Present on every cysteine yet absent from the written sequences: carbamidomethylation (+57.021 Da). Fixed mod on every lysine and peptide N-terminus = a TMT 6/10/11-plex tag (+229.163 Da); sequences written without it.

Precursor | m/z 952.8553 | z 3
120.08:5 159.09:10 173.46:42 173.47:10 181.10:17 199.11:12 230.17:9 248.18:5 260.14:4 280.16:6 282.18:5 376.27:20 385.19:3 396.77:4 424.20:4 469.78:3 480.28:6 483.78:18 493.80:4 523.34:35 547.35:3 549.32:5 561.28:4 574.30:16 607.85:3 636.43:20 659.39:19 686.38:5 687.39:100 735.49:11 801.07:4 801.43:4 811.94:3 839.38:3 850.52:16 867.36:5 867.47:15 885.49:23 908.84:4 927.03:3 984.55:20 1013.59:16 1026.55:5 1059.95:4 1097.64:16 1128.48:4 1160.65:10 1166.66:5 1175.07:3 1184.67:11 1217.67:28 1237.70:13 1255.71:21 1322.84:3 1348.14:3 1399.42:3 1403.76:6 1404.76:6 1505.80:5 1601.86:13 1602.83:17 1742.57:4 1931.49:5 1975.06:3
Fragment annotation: 376.27 y1 +K, 523.34 y2 +F, 636.43 y3 +L, 735.49 y4 +V, 850.52 y5 +D, 1013.59 y6 +Y, 1160.65 y7 +F, 1217.67 y8 +G, 1403.76 y9 +W, 1601.86 y11 +PT, 801.43 y11++, 574.30 b4, 687.39 b5 +I, 885.49 b7 +PT, 984.55 b8 +V, 1097.64 b9 +L, 1184.67 b10 +S, 1255.71 b11 +A, 867.47 b7-H2O, 1166.66 b10-H2O, 1237.70 b11-H2O, 659.39 a5, 181.10 PT-H2O internal, 199.11 PT internal, 385.19 PTW internal, 120.08 Imm-F, 159.09 Imm-W, 230.17 cleaved tag, 1404.76 y9 isotope
Proposed peptide: GETGIPTVLSAPTWGFYDVLFK (0.99)
Molecular formula: C131[13C]8H208N26[15N]2O36; Monoisotopic mass: 2855.5515 Da; Mass error: -2.6 ppm; Share of listed intensity explained: 70%; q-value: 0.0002; Observed mass: 2855.544 Da; Order not fixed by the main ion series: G1-G4, P6-T7, P12-T13

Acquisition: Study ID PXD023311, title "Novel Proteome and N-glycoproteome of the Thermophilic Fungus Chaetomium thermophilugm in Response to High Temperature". Sample from Thermochaetoides thermophila. Experimental condition: strain: CGMCC 3.17990; material: mycelium; medium: CCM medium; time: 3 days growth; temperature: 30, 50 and 55 °C mixed in one TMT set; fraction: 3. The protein sample was treated with trypsin for digestion. Precursors were fragmented using HCD; instrument: Q Exactive Plus.